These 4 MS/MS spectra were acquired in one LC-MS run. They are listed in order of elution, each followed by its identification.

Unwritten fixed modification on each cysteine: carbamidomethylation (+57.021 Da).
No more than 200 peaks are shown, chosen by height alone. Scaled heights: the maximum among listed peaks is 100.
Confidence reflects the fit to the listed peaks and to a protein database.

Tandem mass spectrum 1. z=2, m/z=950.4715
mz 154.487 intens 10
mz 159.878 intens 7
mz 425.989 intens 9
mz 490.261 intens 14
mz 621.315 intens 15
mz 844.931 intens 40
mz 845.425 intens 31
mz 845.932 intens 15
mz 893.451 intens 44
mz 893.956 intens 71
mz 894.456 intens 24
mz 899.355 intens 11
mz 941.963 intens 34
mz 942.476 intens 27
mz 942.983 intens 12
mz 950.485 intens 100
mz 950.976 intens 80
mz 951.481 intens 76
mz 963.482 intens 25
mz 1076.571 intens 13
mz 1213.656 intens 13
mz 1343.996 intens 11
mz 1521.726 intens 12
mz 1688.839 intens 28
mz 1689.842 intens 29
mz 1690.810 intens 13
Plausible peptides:
  NPPAGSYHLGTIAMANTGK, probability 90%
Molecular formula: C82H130N24O26S
Calculated monoisotopic mass: 1898.9309 Da
Order taken from the database: P3-Y7, G10-A13, A15-K19
Explained peaks: 490.261 = y5 | 621.315 = y6 | 844.931 = y17++ | 845.425 = y17++ isotope | 845.932 = y17++ 2nd isotope | 893.451 = y18++ | 893.956 = y18++ isotope | 894.456 = y18++ 2nd isotope | 941.963 = precursor-NH3++ | 963.482 = y10 | 1076.571 = y11 | 1213.656 = y12 | 1688.839 = y17 | 1689.842 = y17 isotope

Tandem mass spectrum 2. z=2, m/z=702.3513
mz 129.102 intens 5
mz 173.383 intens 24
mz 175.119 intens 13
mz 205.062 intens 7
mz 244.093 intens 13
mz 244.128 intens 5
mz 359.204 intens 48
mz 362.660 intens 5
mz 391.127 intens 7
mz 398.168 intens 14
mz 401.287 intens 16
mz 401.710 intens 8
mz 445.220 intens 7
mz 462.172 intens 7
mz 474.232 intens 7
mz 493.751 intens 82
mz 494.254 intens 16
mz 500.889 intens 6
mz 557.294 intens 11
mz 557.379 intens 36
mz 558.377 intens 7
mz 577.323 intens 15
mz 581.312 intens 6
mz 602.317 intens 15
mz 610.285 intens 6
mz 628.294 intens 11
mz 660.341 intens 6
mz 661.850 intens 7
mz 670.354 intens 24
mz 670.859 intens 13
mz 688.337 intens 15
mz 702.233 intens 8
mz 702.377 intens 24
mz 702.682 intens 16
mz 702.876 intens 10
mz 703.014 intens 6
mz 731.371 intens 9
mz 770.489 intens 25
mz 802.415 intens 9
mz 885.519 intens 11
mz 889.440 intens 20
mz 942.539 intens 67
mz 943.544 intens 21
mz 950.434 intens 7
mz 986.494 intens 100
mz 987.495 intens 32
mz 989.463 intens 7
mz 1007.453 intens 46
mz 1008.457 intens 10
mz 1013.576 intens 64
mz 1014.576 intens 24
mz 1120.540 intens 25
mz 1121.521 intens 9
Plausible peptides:
  GEGM[Oxidation]AGDNVGVLLR, probability 99%
Molecular formula: C57H98N18O21S
Calculated monoisotopic mass: 1402.6875 Da
Termini: one end was not made by the enzyme
Order taken from the database: G1-G3, N8-V9, G10-V11
Explained peaks: 175.119 = y1 | 244.093 = b3 | 391.127 = b4 | 398.168 = b5-CH4SO | 401.287 = y3 | 462.172 = b5 | 557.379 = y5 | 670.354 = precursor-CH4SO++ | 670.859 = precursor-CH4SO++ isotope | 770.489 = y7 | 885.519 = y8 | 942.539 = y9 | 943.544 = y9 isotope | 1013.576 = y10 | 1014.576 = y10 isotope

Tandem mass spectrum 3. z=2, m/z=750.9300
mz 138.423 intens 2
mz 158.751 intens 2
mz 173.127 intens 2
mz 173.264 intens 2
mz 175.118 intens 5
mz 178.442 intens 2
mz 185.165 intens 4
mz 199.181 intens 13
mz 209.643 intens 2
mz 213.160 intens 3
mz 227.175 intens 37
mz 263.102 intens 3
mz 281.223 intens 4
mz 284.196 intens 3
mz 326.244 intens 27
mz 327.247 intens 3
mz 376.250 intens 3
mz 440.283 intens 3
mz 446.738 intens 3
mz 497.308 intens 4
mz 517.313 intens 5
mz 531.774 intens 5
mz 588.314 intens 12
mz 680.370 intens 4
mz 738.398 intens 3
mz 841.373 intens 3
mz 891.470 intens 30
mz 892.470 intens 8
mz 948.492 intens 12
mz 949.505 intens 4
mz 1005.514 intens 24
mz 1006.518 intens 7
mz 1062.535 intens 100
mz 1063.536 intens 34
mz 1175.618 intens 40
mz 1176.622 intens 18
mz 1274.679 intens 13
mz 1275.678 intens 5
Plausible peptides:
  LLVIGGGPGGYSAAIR, probability 99%
Molecular formula: C68H113N19O19
Calculated monoisotopic mass: 1499.8460 Da
Termini: one end was not made by the enzyme
Order taken from the database: P8-G10, S12-I15
Explained peaks: 175.118 = y1 | 185.165 = int LV-CO | 199.181 = a2 | 213.160 = int LV | 227.175 = b2 | 326.244 = b3 | 327.247 = b3 isotope | 517.313 = y5 | 531.774 = y12++ | 588.314 = y13++ | 680.370 = y6 | 891.470 = y9 | 892.470 = y9 isotope | 948.492 = y10 | 1005.514 = y11 | 1006.518 = y11 isotope | 1062.535 = y12 | 1063.536 = y12 isotope | 1175.618 = y13 | 1176.622 = y13 isotope | 1274.679 = y14 | 1275.678 = y14 isotope

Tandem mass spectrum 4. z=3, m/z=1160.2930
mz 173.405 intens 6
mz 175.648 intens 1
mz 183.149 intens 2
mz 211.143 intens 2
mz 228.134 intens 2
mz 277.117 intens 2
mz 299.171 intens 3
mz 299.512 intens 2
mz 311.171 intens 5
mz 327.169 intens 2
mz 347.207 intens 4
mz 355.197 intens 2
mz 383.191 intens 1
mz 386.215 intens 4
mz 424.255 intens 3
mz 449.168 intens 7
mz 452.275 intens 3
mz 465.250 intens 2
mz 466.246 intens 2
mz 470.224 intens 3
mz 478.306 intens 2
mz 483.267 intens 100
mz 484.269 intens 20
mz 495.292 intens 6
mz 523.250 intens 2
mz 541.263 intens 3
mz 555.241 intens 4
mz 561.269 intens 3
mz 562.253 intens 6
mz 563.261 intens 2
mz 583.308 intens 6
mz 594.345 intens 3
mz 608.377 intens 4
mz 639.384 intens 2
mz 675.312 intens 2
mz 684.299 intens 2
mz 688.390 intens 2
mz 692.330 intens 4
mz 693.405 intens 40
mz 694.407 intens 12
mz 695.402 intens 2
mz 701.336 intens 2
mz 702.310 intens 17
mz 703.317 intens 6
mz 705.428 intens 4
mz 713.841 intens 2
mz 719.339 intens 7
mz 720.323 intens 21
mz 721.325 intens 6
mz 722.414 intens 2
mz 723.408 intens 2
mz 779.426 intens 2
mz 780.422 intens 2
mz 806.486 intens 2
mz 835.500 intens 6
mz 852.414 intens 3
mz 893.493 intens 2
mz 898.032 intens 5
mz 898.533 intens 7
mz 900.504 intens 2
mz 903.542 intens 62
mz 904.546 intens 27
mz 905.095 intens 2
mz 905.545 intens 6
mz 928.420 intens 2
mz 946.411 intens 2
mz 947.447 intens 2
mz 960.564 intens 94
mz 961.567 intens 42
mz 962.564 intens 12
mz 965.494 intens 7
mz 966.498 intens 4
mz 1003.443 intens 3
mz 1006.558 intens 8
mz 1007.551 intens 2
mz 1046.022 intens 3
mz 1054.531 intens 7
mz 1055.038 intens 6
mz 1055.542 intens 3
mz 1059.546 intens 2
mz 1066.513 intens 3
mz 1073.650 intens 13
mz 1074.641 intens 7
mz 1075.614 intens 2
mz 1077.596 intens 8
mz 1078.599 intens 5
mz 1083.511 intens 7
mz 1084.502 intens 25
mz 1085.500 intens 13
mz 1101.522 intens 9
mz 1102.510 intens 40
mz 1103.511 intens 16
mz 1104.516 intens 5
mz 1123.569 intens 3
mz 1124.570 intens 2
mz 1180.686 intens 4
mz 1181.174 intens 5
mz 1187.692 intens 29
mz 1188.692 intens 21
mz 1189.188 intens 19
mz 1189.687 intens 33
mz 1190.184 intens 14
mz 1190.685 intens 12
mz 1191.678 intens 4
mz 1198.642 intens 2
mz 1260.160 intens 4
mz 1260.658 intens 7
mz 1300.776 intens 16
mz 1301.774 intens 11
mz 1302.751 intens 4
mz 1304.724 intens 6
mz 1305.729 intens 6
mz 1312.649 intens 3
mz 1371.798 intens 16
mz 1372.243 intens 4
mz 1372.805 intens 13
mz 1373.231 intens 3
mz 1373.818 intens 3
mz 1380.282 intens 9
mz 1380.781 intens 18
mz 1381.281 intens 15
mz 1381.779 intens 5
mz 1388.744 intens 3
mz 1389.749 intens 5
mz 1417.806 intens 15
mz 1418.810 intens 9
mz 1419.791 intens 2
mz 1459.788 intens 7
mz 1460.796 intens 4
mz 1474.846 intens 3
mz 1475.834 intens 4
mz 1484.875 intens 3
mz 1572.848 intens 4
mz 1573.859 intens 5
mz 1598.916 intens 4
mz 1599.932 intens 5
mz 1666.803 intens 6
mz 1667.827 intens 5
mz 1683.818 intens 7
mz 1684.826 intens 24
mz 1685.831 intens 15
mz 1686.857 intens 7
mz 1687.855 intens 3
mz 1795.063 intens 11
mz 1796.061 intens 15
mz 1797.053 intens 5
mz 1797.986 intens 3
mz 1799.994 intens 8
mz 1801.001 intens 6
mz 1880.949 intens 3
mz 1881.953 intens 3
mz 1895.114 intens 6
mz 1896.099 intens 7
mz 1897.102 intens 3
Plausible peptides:
  GDFQ[Deamidated]IGTPEGVPLGSDIPVNLAINLGPLPLPPGGR, probability 95%
Molecular formula: C158H252N40O48
Calculated monoisotopic mass: 3477.8508 Da
Order taken from the database: G1-Q4, G6-T7, P8-E9, P12-L13, G14-I17, P18-V19, P29-L30, P32-R35
Explained peaks: 183.149 = int PL-CO | 211.143 = int PL | 228.134 = int NL | 277.117 = int FQ[Deamidated] | 299.171 = int NLA | 311.171 = int PVN | 347.207 = y7++ | 355.197 = int PLGS | 383.191 = int PEGV | 386.215 = y4 | 424.255 = int IPVN | 449.168 = b4 | 452.275 = y9++ | 466.246 = y5-NH3 | 470.224 = int PLGSD | 483.267 = y5 | 484.269 = y5 isotope | 495.292 = int PVNLA | 562.253 = b5 | 563.261 = b5 isotope | 583.308 = int PLGSDI | 594.345 = y12++ | 608.377 = int PVNLAI | 692.330 = a7 | 693.405 = y7 | 694.407 = y7 isotope | 702.310 = b7-H2O | 703.317 = b7-H2O isotope | 720.323 = b7 | 721.325 = b7 isotope | 806.486 = y8 | 898.032 = y18++ | 898.533 = y18++ isotope | 903.542 = y9 | 904.546 = y9 isotope | 905.545 = y9 2nd isotope | 928.420 = b9-H2O | 946.411 = b9 | 960.564 = y10 | 961.567 = y10 isotope | 962.564 = y10 2nd isotope | 1003.443 = b10 | 1073.650 = y11 | 1075.614 = y22-NH3++ | 1084.502 = b11-H2O | 1085.500 = b11-H2O isotope | 1102.510 = b11 | 1103.511 = b11 isotope | 1104.516 = b11 2nd isotope | 1180.686 = y24-NH3++ | 1187.692 = y12 | 1188.692 = y12 isotope | 1300.776 = y13 | 1301.774 = y13 isotope | 1312.649 = b13 | 1371.798 = y14 | 1372.805 = y14 isotope | 1373.818 = y14 2nd isotope | 1380.282 = y28++ | 1380.781 = y28++ isotope | 1381.281 = y28++ 2nd isotope | 1381.779 = y28++ 3rd isotope | 1484.875 = y15 | 1598.916 = y16 | 1599.932 = y16 isotope | 1666.803 = b17-H2O | 1684.826 = b17 | 1685.831 = b17 isotope | 1795.063 = y18 | 1796.061 = y18 isotope | 1797.053 = y18 2nd isotope | 1880.949 = b19 | 1881.953 = b19 isotope

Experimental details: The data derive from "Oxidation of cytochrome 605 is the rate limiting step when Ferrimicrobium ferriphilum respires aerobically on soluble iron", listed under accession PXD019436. Sample from Ferrimicrobium acidiphilum DSM 19497. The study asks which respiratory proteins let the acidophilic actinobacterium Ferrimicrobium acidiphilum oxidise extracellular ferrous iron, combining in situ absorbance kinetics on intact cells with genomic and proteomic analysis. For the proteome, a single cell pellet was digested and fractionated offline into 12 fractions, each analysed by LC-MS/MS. The peptides result from digestion with trypsin. Acquisition: HCD on Orbitrap Fusion.